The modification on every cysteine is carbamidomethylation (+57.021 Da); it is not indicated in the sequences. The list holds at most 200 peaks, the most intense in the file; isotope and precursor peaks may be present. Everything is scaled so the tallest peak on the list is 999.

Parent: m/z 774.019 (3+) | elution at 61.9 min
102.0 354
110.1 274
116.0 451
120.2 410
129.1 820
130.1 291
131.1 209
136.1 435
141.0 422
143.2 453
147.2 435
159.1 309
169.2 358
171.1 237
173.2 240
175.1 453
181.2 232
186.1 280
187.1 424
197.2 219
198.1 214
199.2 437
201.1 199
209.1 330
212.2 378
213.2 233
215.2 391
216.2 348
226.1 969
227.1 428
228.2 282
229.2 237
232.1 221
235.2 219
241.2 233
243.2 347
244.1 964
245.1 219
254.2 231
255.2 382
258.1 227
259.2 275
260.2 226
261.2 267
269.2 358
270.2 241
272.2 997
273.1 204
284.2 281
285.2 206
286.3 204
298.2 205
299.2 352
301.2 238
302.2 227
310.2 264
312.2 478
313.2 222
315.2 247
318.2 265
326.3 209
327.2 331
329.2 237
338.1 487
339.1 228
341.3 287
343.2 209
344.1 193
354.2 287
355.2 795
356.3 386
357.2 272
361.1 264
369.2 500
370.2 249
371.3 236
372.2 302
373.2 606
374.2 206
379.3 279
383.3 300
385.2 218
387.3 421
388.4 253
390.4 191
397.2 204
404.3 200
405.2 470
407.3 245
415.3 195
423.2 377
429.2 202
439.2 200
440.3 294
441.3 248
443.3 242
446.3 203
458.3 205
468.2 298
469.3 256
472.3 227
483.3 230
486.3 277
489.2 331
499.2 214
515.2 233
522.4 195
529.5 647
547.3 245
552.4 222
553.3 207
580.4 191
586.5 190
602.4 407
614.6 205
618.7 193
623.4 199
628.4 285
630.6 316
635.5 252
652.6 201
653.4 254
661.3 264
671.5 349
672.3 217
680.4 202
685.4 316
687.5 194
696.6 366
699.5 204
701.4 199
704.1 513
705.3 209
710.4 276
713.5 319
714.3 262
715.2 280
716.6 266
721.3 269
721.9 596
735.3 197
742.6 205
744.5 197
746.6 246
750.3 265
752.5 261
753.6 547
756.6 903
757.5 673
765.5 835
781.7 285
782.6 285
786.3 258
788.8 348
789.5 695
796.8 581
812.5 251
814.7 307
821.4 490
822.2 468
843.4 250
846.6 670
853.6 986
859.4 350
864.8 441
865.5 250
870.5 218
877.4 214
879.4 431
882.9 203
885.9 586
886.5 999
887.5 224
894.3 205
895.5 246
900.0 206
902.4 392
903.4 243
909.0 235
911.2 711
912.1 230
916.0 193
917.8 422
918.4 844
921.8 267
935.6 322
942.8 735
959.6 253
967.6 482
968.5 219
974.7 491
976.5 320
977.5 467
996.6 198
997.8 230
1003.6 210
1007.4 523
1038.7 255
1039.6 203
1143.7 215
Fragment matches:
* 175.1 = y1
* 272.2 = y2
* 415.3 = y3
* 628.4 = y6
* 685.4 = y7
* 786.3 = y8
* 529.5 = y10²⁺
* 630.6 = y12²⁺
* 704.1 = y13²⁺
* 753.6 = y14²⁺
* 788.8 = y15²⁺
* 853.6 = y16²⁺
* 974.7 = y18²⁺
* 244.1 = b2
* 373.2 = b3
* 710.4 = b12²⁺
* 102.0 = a1
* 486.3 = y4 or b4
* 917.8 = y17²⁺ or b17²⁺
* 374.2 = b3 isotope
Top candidate: ENELEEAVM[Oxidation]SDRDTGAAAE[Methyl]PR 55%

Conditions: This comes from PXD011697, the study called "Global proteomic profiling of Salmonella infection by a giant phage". Biological source: Salmonella phage SPN3US. The sample: material: cells; medium: M9CA medium with glucose. The peptides come from proteins digested with trypsin. Data acquired on Orbitrap Fusion Lumos. MS2 resolution: low (0.5 m/z tolerance).